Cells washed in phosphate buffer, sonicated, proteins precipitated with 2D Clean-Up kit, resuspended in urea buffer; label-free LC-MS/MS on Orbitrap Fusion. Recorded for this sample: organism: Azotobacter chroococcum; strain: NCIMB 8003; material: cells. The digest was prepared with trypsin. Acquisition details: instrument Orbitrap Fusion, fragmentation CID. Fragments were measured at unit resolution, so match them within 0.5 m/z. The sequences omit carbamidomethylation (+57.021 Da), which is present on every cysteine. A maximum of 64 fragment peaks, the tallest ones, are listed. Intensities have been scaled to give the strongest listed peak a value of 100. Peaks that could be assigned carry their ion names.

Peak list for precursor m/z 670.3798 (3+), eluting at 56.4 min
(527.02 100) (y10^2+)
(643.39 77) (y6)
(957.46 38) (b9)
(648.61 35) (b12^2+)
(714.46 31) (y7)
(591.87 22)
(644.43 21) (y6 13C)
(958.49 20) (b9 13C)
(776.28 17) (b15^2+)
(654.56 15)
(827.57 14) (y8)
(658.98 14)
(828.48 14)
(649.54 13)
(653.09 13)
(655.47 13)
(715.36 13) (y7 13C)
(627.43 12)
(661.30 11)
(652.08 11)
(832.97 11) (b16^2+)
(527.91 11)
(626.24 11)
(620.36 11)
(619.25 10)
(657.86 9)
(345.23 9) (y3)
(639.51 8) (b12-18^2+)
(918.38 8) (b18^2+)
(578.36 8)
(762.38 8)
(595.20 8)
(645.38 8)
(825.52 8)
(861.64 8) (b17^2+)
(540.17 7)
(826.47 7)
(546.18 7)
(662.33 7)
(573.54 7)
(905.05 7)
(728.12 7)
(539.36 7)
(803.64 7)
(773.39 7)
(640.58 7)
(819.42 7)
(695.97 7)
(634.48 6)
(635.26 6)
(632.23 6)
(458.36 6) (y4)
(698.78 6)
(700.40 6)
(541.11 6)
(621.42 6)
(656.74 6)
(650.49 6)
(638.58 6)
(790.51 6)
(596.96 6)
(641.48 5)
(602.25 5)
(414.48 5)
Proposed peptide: LAKLDSEAEPQLAGQLGIR (confident)
Mods: none | Bond coverage: 8 of 18 | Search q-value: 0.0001 | Measured neutral mass: 2008.118 Da | Residues the ladder does not order: L1-E9, P10-Q11, G14-Q15